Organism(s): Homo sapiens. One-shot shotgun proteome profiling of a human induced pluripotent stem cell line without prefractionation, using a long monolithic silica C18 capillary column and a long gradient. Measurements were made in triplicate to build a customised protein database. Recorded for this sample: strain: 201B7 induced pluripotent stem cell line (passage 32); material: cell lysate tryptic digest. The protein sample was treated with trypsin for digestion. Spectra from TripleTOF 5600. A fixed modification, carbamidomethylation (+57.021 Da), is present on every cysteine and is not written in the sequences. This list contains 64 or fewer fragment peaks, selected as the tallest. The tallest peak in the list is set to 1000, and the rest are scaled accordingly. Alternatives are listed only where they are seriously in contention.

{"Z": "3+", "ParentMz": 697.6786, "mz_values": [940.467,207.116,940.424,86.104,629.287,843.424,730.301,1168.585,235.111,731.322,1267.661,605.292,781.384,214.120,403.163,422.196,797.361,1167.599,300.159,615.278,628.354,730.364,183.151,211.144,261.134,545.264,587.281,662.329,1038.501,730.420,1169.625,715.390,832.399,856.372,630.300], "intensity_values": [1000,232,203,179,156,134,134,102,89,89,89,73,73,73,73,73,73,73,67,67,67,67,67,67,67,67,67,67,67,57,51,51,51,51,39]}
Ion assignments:
629.287,y4
843.424,y6
940.467,y7
1167.599,y9
235.111,b2
605.292,b6
1038.501,b10
403.163,b4-H2O
587.281,b6-H2O
207.116,a2
183.151,int. LP-CO
211.144,int. LP
214.120,int. VN
Rank 1: SFADALGYVNLPLTFFCR
Chance of being right: 90%
Mods: only the fixed ones
Formula: C98H143N23O26S
Cleavages seen: 7 of 17
Stretches of unproven order: S1-F2, A3-L6, G7-V9, L13-T14, F15-R18